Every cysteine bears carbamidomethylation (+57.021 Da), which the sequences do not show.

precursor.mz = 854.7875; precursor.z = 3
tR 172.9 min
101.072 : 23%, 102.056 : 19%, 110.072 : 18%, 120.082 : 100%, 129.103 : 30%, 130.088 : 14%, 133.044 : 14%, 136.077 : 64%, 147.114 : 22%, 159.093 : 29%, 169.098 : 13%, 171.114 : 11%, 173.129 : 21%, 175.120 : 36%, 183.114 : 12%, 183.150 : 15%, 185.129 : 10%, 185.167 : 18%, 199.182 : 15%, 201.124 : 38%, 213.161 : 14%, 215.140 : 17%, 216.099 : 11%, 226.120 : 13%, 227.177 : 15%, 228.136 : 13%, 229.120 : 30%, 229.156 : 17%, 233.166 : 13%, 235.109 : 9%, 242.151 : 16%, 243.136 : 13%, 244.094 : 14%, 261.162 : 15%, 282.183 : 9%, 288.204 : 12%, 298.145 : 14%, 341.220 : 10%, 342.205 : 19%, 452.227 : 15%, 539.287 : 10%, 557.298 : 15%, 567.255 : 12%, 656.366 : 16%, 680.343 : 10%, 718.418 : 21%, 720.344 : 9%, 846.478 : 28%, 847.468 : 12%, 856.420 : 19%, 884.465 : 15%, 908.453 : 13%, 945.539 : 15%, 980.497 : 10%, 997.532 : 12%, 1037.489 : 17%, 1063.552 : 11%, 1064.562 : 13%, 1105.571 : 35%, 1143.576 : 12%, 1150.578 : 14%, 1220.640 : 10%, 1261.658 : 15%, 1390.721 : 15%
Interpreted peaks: 175.12 -> y1 | 452.23 -> y3 | 567.26 -> y4 | 680.34 -> y5 | 908.45 -> y7 | 1037.49 -> y8 | 1150.58 -> y9 | 884.47 -> b7 | 216.10 -> int. GTG | 342.21 -> int. DLL | 102.06 -> immonium E | 136.08 -> immonium Y | 159.09 -> immonium W
Assignment: VWDRDIVISGTGLIEDLLDYNR
Assignment confidence: 0.90
Competing matches: none
Elemental formula: C114H180N30O37; Calculated monoisotopic mass: 2561.3126 Da; Explained intensity: 23%; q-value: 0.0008; Order taken from the database: V1-V7, I8-L13, D16-L17, Y20-N21

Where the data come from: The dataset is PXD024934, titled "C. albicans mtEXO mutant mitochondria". The sample derives from Candida albicans. The sample: material: isolated mitochondria; extract: FASP trypsin digest. Protease used: trypsin. The fragmentation method was HCD, and the measurements were made on LTQ Orbitrap Elite.